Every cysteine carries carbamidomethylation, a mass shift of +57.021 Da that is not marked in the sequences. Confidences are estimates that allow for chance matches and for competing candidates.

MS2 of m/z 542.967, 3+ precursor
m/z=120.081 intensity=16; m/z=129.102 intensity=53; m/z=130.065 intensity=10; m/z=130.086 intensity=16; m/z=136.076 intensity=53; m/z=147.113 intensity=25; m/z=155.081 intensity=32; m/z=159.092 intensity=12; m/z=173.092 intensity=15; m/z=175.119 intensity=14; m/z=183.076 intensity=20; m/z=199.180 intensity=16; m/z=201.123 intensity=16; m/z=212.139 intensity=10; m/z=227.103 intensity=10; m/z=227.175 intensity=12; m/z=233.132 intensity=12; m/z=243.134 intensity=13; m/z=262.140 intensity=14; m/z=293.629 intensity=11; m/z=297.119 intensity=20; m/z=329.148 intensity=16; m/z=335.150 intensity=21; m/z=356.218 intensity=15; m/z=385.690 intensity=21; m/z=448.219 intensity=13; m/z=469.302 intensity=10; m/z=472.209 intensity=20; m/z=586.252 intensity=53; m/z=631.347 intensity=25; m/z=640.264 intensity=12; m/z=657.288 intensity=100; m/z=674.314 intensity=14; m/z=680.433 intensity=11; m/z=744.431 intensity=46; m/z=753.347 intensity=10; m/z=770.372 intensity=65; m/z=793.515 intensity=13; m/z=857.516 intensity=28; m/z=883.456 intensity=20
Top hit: KM[+15.9949]ILELLLANHCR (prob. 0.99)
Elemental formula: C70H123N21O19S2
Calculated mass: 1625.8746 Da
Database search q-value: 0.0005
Explained peaks: 657.288 [y(5)], 770.372 [y(6)], 586.252 [y(4)], 744.431 [b(6)], 857.516 [b(7)], 631.347 [b(5)], 385.690 [y(6)^2], 335.150 [y(2)], 472.209 [y(3)], 883.456 [y(7)], 199.180 [int IL-28], 329.148 [y(5)^2], 356.218 [int ILE], 175.119 [y(1)], 243.134 [int LE], 793.515 [b(7)-64], 227.175 [int IL], 640.264 [y(5)-17], 293.629 [y(4)^2], 680.433 [b(6)-64], 212.139 [b(2)-64], 753.347 [y(6)-17], 469.302 [int ILEL]

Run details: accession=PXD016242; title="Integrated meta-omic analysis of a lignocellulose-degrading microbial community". Cleaved with trypsin. The instrument in this experiment was Q Exactive; ions were fragmented by HCD.